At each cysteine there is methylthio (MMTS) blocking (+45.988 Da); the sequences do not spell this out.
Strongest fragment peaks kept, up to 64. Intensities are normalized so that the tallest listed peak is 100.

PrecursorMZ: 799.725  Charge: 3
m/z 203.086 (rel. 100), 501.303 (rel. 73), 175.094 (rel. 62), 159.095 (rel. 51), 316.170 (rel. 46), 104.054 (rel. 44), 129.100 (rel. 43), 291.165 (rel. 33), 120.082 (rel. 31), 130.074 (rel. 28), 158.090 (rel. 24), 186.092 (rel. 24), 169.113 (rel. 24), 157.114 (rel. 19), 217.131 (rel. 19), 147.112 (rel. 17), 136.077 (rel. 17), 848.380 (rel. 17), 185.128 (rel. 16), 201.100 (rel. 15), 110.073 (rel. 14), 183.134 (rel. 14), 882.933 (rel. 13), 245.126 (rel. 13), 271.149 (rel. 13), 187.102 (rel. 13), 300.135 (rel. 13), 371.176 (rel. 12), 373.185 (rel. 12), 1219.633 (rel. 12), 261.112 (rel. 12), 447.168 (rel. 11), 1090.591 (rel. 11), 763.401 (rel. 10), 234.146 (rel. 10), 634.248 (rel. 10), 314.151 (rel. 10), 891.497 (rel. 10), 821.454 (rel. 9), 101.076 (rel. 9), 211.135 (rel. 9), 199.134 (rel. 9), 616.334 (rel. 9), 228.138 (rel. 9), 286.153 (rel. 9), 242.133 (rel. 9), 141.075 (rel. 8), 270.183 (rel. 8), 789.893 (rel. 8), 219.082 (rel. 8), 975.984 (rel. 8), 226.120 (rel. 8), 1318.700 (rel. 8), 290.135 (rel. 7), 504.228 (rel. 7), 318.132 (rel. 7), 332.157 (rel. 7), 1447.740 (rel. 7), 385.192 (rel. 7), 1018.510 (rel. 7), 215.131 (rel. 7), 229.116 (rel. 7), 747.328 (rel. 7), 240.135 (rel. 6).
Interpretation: MAIMSVWMEVEAQKFDPIGSK, confident
Bonds covered: 16 of 20; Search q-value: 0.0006; Neutral mass: 2396.153 Da; Order not fixed by the main ion series: M1-A2, S5-V6, A12-Q13, P17-I18
Peak identities:
104.054	imm M
120.082	imm F
147.112	y1
185.128	internal AI
203.086	b2
234.146	y2
286.153	internal VW
291.165	y3
316.170	b3
373.185	internal SVW
447.168	internal WME
501.303	y5
504.228	internal MSVW
616.334	y6
763.401	y7
789.893	y14^2
882.933	y15^2
891.497	y8
975.984	y17^2
1090.591	y10
1219.633	y11
1318.700	y12
1447.740	y13

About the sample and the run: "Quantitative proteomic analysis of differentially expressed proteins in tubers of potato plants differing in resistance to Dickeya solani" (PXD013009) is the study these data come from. The sample originates from Solanum tuberosum. Experimental condition: material: tuber tissue. Enzymatic digestion was performed using trypsin. Spectra from Q Exactive.